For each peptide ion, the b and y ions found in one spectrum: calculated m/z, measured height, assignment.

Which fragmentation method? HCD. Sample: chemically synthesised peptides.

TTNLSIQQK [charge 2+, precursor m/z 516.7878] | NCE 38
147.1128,"361" y1+
203.1026,"496" b2+
275.1714,"402" y2+
317.1456,"120" b3+
403.2299,"392" y3+
516.3140,"411" y4+
603.3461,"1000" y5+
716.4301,"373" y6+
830.4730,"361" y7+

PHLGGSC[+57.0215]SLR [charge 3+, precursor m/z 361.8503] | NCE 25
175.1190,"265" y1+
235.1190,"257" b2+
268.1365,"134" y4++
275.1426,"45" b6++
288.2030,"210" y2+
348.2030,"41" b3+
375.2350,"1000" y3+
462.2459,"227" b5+
493.7455,"25" y9++
535.2657,"354" y4+
549.2780,"225" b6+
622.2977,"26" y5+

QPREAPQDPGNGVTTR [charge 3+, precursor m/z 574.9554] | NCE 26
175.1190,"23" y1+
226.1186,"96" b2+
340.1797,"167" b6++
377.2143,"126" y3+
401.2143,"1000" y8++
404.2090,"37" b7++
458.7278,"98" y9++
461.7225,"189" b8++
476.2827,"45" y4+
510.2489,"35" b9++
533.3042,"256" y5+
571.2834,"97" y11++
582.2994,"142" b5+
647.3471,"122" y6+
704.3686,"237" y7+
801.4213,"831" y8+
807.4108,"193" b7+
916.4483,"207" y9+
922.4377,"775" b8+

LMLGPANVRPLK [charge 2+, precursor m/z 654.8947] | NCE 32
147.1128,"131" y1+
245.1318,"931" b2+
260.1969,"32" y2+
357.2496,"141" y3+
358.2159,"65" b3+
399.2532,"10" y7++
415.2374,"62" b4+
447.7796,"653" y8++
476.2903,"749" y9++
513.3508,"141" y4+
532.8324,"702" y10++
581.8419,"8" b11++
583.3272,"10" b6+
598.3526,"240" y11++
612.4191,"110" y5+
697.3702,"8" b7+
726.4621,"215" y6+
797.4992,"138" y7+
894.5519,"658" y8+
951.5734,"1000" y9+
1064.6575,"548" y10+
1162.6765,"21" b11+
1195.6980,"39" y11+

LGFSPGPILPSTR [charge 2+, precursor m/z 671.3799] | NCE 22
171.1128,"13" b2+
175.1190,"9" y1+
318.1812,"81" b3+
363.1987,"9" y3+
392.2398,"33" y7++
405.2133,"324" b4+
460.2514,"349" y4+
469.2769,"869" y9++
502.2660,"51" b5+
512.7929,"425" y10++
559.2875,"60" b6+
573.3355,"85" y5+
586.3271,"56" y11++
614.8379,"16" y12++
769.4243,"53" b8+
783.4723,"175" y7+
840.4938,"113" y8+
882.5084,"209" b9+
937.5466,"1000" y9+
1024.5786,"107" y10+
1171.6470,"10" y11+

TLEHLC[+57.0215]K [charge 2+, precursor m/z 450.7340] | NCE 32
147.1128,"1000" y1+
215.1390,"621" b2+
279.1469,"316" y4++
307.1435,"806" y2+
343.6682,"198" y5++
400.2102,"266" y6++
420.2275,"643" y3+
481.2405,"123" b4+
557.2864,"586" y4+
594.3246,"68" b5+
686.3290,"826" y5+
799.4131,"117" y6+

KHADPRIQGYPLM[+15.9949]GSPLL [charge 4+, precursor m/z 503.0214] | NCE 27
132.1019,"1000" y1+
226.6162,"10" b4++
245.1860,"39" y2+
266.1612,"53" b2+
342.2387,"175" y3+
389.5403,"33" b10+++
421.8913,"162" b11+++
452.2252,"649" b4+
459.5860,"60" b12+++
473.7645,"23" b8++
502.2752,"232" b9++
508.5978,"552" b13+++
527.6049,"178" b14+++
556.6156,"127" b15+++
583.8069,"891" b10++
588.9665,"54" b16+++
626.6612,"49" b17+++
632.3333,"151" b11++
633.3276,"40" y6+
688.8753,"982" b12++
730.9001,"19" y13++
762.3930,"182" b13++
790.9037,"150" b14++
834.4197,"396" b15++
843.4645,"18" y8+
1166.6066,"29" b10+

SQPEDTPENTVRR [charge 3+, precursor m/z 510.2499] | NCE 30
175.1190,"15" y1+
216.0979,"112" b2+
323.1932,"7" y5++
436.2408,"24" y7++
486.7647,"126" y8++
544.2782,"87" y9++
608.7994,"68" y10++
645.3791,"6" y5+
657.3259,"1000" y11++
871.4744,"8" y7+

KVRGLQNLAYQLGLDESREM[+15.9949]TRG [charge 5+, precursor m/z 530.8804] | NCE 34
228.1707,"11" b2+
232.1404,"28" y2+
303.8591,"6" b8+++
327.5382,"14" b9+++
333.1881,"17" y3+
341.7216,"19" b6++
383.1872,"8" y6++
384.2718,"15" b3+
398.7430,"238" b7++
403.8558,"5" y10+++
426.7032,"150" y7++
441.2932,"232" b4+
455.2851,"372" b8++
481.2806,"12" b13+++
490.8036,"920" b9++
491.2245,"258" y8++
548.7380,"549" y9++
554.3773,"12" b5+
572.3353,"385" b10++
600.3318,"19" b16+++
605.2800,"229" y10++
609.2661,"9" y5+
633.7908,"1000" y11++
636.3646,"240" b11++
682.4359,"37" b6+
690.3328,"344" y12++
692.9066,"10" b12++
721.4174,"15" b13++
796.4788,"36" b7+
909.5629,"24" b8+
980.6000,"70" b9+
1143.6633,"15" b10+

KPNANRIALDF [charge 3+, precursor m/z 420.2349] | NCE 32
166.0863,"1000" y1+
226.1550,"91" b2+
281.1132,"120" y2+
341.1932,"138" b6++
397.7352,"113" b7++
424.7349,"71" y7++
433.2538,"377" b8++
489.7958,"127" b9++
547.3093,"292" b10++

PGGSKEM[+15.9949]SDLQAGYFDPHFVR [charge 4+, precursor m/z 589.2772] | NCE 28
155.0815,"123" b2+
175.1190,"63" y1+
212.1030,"49" b3+
279.6610,"77" y4++
299.1350,"127" b4+
328.1874,"1000" y5++
385.7008,"32" y6++
421.2558,"110" y3+
453.1871,"142" b9++
459.2350,"231" y7++
509.7291,"60" b10++
522.2563,"35" y13+++
540.7667,"51" y8++
556.2725,"43" b6+
558.3147,"85" y4+
569.2775,"214" y9++
573.7584,"179" b11++
604.7960,"249" y10++
609.2770,"62" b12++
637.7877,"97" b13++
655.3674,"291" y5+
668.8253,"74" y11++
725.3673,"63" y12++
753.0162,"100" y20+++
770.3944,"127" y6+
850.3671,"245" b16++
905.3669,"54" b9+
917.4628,"98" y7+